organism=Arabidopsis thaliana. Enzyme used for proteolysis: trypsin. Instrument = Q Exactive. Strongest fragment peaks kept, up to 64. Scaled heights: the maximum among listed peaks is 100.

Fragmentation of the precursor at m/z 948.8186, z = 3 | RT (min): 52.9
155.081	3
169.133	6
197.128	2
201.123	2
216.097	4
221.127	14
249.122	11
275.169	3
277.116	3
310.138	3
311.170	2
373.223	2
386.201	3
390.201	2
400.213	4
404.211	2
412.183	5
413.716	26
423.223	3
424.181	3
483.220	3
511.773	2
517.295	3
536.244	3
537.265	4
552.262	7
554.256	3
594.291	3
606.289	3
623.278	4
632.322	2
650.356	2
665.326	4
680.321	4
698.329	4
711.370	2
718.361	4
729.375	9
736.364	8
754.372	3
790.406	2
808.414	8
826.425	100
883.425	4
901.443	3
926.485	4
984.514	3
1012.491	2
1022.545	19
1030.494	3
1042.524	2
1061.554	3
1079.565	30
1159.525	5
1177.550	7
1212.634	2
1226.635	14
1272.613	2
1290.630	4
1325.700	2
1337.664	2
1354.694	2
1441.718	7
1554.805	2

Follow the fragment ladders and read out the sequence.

Precursor m/z = 948.8186, charge = 3+, neutral mass = 2843.434 Da.

The y-ion series, read from the C-terminus, with a start of 19.018 (water plus a proton):
y2 275.169: +256.151 = a mass that would fit K + Q
y3 404.211: +129.042 = E
y4 517.295: +113.084 = L/I
y5 632.322: +115.027 = D
y6 729.375: +97.053 = P
y7 826.425: +97.050 = P
y9 1022.545: +196.120 = a mass that would fit P + V
y10 1079.565: +57.020 = G
y11 1226.635: +147.070 = F
y12 1354.694: +128.059 = Q
y13 1441.718: +87.024 = S
y14 1554.805: +113.087 = L/I
MH+ minus the last y ion: 1289.64 = an unread stretch

Reading from the N-terminal end, the b series starts at a proton (1.007):
b2 249.122: +248.115 = a mass that would fit F + T
b3 412.183: +163.061 = Y
b4 483.220: +71.037 = A
b5 554.256: +71.036 = A
b7 754.372: +200.116 = a mass that would fit L/I + S, or T + V
b8 901.443: +147.071 = F
b10 1177.550: +276.107 = a mass that would fit E + F
b11 1290.630: +113.080 = L/I

Result: [gap 248.115]YAA[gap 200.116]F[gap 276.107]LLSQFG[gap 196.120]PPDLE[gap 256.151], incomplete where a mass is shown. L = Leu or Ile.

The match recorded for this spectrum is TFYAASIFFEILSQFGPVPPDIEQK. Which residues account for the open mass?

TF weighs 248.116, for the gap of 248.115.
SI weighs 200.116, for the gap of 200.116.
FE weighs 276.111, for the gap of 276.107.
PV weighs 196.121, for the gap of 196.120.
QK weighs 256.154, for the gap of 256.151.
Total: 2843.442 Da calculated, 2843.434 Da from the precursor.

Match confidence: 99%
Fragment assignments: int. GP = 155.081 | int. PV-CO = 169.133 | int. PV = 197.128 | int. SI = 201.123 | int. SQ = 216.097 | a2 = 221.127 | b2 = 249.122 | y2 = 275.169 | int. FE = 277.116 | int. PPD = 310.138 | y3-H2O = 386.201 | int. FEI = 390.201 | y3 = 404.211 | b3 = 412.183 | y7++ = 413.716 | int. PPDI = 423.223 | int. FFE = 424.181 | b4 = 483.220 | y9++ = 511.773 | y4 = 517.295 | b5-H2O = 536.244 | int. IFFE = 537.265 | int. PPDIE = 552.262 | b5 = 554.256 | b6-H2O = 623.278 | y5 = 632.322 | int. PPDIEQ = 680.321 | y6 = 729.375 | b7-H2O = 736.364 | b7 = 754.372 | y7-H2O = 808.414 | y7 = 826.425 | b8-H2O = 883.425 | b8 = 901.443 | y9 = 1022.545 | b9-H2O = 1030.494 | y10-H2O = 1061.554 | y10 = 1079.565 | b10 = 1177.550 | y11 = 1226.635 | b11-H2O = 1272.613 | b11 = 1290.630 | y12-NH3 = 1337.664 | y12 = 1354.694 | y13 = 1441.718 | y14 = 1554.805